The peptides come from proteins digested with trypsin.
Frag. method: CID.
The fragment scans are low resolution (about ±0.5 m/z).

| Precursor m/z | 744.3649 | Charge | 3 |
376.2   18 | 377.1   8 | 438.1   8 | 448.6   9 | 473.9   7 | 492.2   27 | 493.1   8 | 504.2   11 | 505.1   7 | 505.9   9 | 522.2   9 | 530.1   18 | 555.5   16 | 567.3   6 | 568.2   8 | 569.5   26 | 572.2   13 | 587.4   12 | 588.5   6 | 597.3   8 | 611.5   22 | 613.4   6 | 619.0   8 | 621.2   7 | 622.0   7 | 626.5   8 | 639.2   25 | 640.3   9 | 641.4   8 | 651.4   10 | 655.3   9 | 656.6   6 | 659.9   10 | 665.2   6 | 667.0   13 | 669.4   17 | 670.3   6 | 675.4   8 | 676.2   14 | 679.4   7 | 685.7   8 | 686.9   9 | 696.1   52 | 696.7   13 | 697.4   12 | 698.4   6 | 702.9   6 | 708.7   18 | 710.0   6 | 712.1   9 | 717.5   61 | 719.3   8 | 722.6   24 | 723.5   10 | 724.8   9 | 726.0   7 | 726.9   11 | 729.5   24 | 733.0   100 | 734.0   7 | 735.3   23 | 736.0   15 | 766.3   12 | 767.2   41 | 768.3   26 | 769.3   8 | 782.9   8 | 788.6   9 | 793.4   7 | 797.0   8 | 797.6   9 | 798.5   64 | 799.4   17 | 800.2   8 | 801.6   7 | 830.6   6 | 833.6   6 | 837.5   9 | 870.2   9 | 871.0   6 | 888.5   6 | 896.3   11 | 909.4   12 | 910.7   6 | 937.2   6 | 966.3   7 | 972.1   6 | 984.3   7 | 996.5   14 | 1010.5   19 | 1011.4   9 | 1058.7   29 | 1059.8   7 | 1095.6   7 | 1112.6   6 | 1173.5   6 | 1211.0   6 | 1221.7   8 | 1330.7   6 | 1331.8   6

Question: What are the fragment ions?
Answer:
ion	m/z
y4	492.2
y5 +F	639.2
y6 +G	696.1
y7 +A	767.2
y8 +E	896.3
y8++	448.6
y9 +N	1010.5
y9++	505.9
y10 +Y	1173.5
y10++	587.4
y12++ +PY	717.5
y15++ +VNE	888.5
b3 +(tmt)-ILV	555.5
b4 +N	669.4
b5 +E	798.5
b7 +PY	1058.7
b8 +Y	1221.7
b8++	611.5
b10++ +NE	733.0
b12++ +AG	797.0
y5-H2O	621.2
b4-H2O	651.4
y4 M+1	493.1
y5 M+1	640.3
b4 M+1	670.3
b5 M+1	799.4
y9 M+1	1011.4
b7 M+1	1059.8

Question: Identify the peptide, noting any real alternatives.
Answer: (tmt)-ILVNEPYYNEAGFDSDR, secure, 99%